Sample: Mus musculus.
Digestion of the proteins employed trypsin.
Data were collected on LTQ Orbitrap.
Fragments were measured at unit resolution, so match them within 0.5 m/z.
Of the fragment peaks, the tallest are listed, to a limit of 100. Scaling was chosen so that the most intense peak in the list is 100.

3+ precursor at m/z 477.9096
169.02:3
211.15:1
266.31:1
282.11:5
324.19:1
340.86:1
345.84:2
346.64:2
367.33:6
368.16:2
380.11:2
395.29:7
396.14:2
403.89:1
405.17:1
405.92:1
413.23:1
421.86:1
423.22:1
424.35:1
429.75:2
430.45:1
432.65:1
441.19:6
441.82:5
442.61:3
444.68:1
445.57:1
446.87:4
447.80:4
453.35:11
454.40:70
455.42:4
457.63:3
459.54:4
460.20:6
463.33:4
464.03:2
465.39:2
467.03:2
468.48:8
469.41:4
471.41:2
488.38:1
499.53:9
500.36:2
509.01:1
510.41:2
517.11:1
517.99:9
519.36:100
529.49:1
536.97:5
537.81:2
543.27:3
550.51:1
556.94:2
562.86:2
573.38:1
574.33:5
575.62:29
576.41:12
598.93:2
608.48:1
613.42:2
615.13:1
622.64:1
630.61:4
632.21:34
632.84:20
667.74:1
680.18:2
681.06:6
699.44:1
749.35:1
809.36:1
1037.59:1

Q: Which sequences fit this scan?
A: {"APLIPMEHC[Carbamidomethyl]TTR[Label:13C(6)]": "99%"}

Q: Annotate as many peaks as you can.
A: [(169.02, "b2"), (395.29, "b4"), (396.14, "b4 M+1"), (454.40, "y11+++"), (519.36, "y8++"), (543.27, "y4"), (575.62, "y9++ or b10++"), (632.21, "y10++"), (680.18, "y5"), (681.06, "y11++")]

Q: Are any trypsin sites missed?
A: None were missed.